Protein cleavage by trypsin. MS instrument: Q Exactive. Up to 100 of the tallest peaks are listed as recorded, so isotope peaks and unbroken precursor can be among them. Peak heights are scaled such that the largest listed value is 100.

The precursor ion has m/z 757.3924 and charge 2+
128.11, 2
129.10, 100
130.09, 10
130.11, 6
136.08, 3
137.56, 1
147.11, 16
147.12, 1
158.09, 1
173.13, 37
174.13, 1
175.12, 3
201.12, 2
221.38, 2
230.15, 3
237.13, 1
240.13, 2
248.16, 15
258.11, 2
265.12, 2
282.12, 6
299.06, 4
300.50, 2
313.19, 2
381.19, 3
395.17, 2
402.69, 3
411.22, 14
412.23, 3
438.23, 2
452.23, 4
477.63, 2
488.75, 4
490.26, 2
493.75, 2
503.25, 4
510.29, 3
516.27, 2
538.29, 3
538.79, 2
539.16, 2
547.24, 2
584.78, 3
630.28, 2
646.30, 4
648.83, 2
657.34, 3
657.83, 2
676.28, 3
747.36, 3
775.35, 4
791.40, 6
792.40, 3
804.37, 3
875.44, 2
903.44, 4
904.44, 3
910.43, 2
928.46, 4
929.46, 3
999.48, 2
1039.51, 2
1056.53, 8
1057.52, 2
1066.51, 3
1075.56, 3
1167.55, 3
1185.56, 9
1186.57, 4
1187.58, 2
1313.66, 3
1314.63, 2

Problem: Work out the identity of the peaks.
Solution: 147.11 y1 +K, 248.16 y2 +T, 411.22 y3 +Y, 510.29 y4 +V, 791.40 y7 +GSH, 928.46 y8 +H, 1056.53 y10 +GA, 1185.56 y11 +E, 1313.66 y12 +K, 657.34 y12++, 201.12 b2 +SI, 129.10 y1-H2O, 130.09 y1-NH3, 230.15 y2-H2O, 1039.51 y10-NH3, 1167.55 y11-H2O, 648.83 y12-NH3++, 493.75 b10-H2O++, 173.13 a2, 258.11 internal EGA, 265.12 internal YT, 282.12 internal HGS, 381.19 internal GSHV, 395.17 internal EGAH, 136.08 immonium Y, 130.11 y1-H2O 13C, 174.13 a2 13C, 412.23 y3 13C, 792.40 y7 13C, 929.46 y8 13C, 1186.57 y11 13C, 1187.58 y11 13C2

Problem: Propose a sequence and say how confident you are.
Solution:
1. SIKEGAHGSHVYTK, probability 0.99

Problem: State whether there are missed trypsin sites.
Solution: 1: after K3.

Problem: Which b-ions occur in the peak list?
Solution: b2.